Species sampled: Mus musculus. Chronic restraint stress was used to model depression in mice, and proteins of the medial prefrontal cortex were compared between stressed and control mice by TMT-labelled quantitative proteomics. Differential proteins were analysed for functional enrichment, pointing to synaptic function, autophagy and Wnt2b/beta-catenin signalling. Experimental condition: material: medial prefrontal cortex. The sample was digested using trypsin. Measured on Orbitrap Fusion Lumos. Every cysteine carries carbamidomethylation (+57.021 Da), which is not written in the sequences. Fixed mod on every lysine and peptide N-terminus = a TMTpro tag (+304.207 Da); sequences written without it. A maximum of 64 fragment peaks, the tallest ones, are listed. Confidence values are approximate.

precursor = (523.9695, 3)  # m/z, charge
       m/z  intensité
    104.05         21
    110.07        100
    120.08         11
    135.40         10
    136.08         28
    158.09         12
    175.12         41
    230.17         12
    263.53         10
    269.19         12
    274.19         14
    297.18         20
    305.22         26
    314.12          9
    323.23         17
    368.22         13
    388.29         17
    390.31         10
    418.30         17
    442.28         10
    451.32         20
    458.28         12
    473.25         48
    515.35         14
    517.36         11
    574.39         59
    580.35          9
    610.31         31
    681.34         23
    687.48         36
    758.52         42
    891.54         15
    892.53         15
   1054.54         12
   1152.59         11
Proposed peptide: LVGLAMAHGSPGR
How sure: 0.99
Close rivals: none found
Chemical formula: C62[13C]7H117N19[15N]2O18S
Calculated monoisotopic mass: 1568.8782 Da
Precursor error: +5.4 ppm
Bond coverage: 9 of 12
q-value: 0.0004
Neutral mass: 1568.887 Da
Residues whose order the peaks leave open: G9-G12
Fragment matches:
ion	m/z
M immonium	104.05
H immonium	110.07
y1-NH3	158.09
y1	175.12
cleaved tag	305.22
a1	390.31
b1	418.30
y5	473.25
b2	517.36
b3	574.39
y6	610.31
y7	681.34
b4	687.48
b5	758.52
y12	1152.59